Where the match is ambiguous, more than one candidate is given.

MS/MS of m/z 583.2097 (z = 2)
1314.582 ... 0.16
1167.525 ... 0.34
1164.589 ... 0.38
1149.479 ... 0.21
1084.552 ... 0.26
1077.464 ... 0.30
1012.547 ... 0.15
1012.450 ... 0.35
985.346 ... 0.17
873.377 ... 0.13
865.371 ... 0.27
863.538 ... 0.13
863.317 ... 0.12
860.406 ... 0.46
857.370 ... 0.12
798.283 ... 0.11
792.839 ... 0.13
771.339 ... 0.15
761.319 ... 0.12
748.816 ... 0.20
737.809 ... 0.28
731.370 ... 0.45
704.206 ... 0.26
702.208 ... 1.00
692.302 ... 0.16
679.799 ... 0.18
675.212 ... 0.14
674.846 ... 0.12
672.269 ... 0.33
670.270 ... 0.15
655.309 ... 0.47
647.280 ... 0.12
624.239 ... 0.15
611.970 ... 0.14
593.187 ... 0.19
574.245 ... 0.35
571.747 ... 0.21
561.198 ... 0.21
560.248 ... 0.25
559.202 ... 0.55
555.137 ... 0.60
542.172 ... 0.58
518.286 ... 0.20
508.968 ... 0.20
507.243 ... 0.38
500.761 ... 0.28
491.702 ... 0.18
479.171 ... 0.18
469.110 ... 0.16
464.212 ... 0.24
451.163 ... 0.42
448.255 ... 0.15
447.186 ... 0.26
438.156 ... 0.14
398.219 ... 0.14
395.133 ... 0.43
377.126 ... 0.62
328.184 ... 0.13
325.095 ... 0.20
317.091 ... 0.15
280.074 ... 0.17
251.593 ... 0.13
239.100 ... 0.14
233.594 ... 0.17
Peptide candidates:
- FSC[Carbamidomethyl]M[Oxidation]C[Carbamidomethyl]PQGY (confidence 98%)
Elemental formula: C48H68N12O16S3
Theoretical neutral mass: 1164.4038 Da
Matched intensity: 22%
Bonds covered: 4 of 8
Protein: EGF-containing fibulin-like extracellular matrix protein 1 (EFEMP1, Q12805)
Residues: 316-324
Species: Homo sapiens
Precursor neutral mass: 1164.405 Da
Stretches of unproven order: F1-C3, P6-Q7, G8-Y9
Identified fragments:
702.208	b5
377.126	b3-H2O
542.172	b4
395.133	b3
447.186	y4-NH3
464.212	y4
624.239	y5
239.100	y2
863.317	b7-CH4SO

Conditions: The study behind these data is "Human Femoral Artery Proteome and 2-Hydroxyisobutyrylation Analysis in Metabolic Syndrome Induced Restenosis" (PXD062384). Sampled organism(s): Homo sapiens. The protease used was trypsin. MS/MS acquired on timsTOF Pro. Fragments with a clear isotope pattern were recalculated as singly charged ions.